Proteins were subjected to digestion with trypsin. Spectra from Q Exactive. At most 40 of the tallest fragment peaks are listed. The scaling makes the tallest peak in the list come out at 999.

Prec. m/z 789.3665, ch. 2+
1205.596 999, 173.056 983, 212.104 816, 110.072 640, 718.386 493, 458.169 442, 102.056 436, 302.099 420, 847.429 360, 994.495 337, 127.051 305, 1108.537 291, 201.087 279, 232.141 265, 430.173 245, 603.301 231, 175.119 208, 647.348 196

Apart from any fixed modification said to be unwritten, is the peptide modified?
No, none.

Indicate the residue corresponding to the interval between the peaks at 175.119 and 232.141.
The observed gap, 57.022, agrees with the residue mass of glycine (G), 57.021.

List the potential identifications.
GDEAPNFEANTTVGR
Confidence: 99%
Runners-up: n/a

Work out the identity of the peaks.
{"E immonium": 102.056, "b2": 173.056, "y1": 175.119, "int(EA)": 201.087, "int(PN)": 212.104, "y2": 232.141, "b3": 302.099, "y11++": 603.301, "y6": 647.348, "y7": 718.386, "y8": 847.429, "y9": 994.495, "y10": 1108.537, "y11": 1205.596}

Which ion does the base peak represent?
At m/z 1205.596: y11, corresponding to the last 11 residues (PNFEANTTVGR), charge 1+.

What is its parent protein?
Peroxiredoxin-6 (PRDX6, F7AXI9), residues 8 to 22.

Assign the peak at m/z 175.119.
Assignment for m/z 175.119: y1, i.e. the last residue (R), charge 1+.